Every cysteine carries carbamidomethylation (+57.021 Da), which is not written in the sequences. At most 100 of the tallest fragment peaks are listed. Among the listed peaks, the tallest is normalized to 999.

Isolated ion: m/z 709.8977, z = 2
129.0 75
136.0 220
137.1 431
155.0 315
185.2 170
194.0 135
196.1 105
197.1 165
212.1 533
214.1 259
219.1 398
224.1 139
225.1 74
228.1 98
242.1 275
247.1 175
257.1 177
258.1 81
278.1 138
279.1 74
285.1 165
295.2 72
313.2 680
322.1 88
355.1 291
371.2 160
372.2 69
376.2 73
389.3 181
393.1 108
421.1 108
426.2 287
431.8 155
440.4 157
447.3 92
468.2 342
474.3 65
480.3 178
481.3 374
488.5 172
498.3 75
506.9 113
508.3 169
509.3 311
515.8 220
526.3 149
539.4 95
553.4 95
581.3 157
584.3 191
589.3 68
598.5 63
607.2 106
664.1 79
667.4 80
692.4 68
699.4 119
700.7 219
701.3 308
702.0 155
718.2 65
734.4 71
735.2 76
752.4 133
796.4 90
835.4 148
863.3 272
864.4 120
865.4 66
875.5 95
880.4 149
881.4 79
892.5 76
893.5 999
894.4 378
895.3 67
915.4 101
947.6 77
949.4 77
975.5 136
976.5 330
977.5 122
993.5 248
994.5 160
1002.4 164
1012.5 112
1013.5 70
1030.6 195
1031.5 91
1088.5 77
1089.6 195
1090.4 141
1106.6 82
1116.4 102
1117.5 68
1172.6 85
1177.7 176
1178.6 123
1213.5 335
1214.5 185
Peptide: QLFHPEQLITGK[+8.0142] [high, 85%]; alternatively QIFHPEQLITGK[+8.0142] [very low, 10%]
These differ only by I and L, which have the same mass.
PTMs: a heavy SILAC label on K12; Theoretical neutral mass: 1417.7809 Da; Precursor error: -0.0 ppm; Backbone bonds with an ion: 10 of 11; Order not fixed by the main ion series: Q1-L2
Identified fragments (top candidate):
155.0 → y1
212.1 → y2
313.2 → y3
426.2 → y4
539.4 → y5
667.4 → y6
796.4 → y7
893.5 → y8
447.3 → y8^2+
1030.6 → y9
515.8 → y9^2+
1177.7 → y10
589.3 → y10^2+
242.1 → b2
389.3 → b3
526.3 → b4
752.4 → b6
880.4 → b7
993.5 → b8
1106.6 → b9
137.1 → y1-18
194.0 → y2-18
295.2 → y3-18
875.5 → y8-18
1012.5 → y9-18
224.1 → b2-18
371.2 → b3-18
508.3 → b4-18
509.3 → b4-17
734.4 → b6-18
735.2 → b6-17
863.3 → b7-17
975.5 → b8-18
976.5 → b8-17
1088.5 → b9-18
1089.6 → b9-17
214.1 → a2
498.3 → a4
701.3 → parent-18^2+
864.4 → b7-17 isotope
881.4 → b7 isotope
894.4 → y8 isotope
977.5 → b8-17 isotope
994.5 → b8 isotope
1031.5 → y9 isotope
1090.4 → b9-17 isotope
1178.6 → y10 isotope

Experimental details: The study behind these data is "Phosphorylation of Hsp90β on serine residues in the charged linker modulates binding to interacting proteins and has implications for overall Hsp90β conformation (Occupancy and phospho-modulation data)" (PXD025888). The biological source of the sample is Homo sapiens. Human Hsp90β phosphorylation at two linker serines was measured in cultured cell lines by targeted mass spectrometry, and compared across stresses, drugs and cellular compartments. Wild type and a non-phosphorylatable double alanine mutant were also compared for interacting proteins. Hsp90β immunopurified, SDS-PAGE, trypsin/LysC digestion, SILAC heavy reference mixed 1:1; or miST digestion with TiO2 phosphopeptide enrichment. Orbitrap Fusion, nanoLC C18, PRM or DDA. Source instrument: Orbitrap Fusion. Fragment m/z values are accurate only to about 0.5.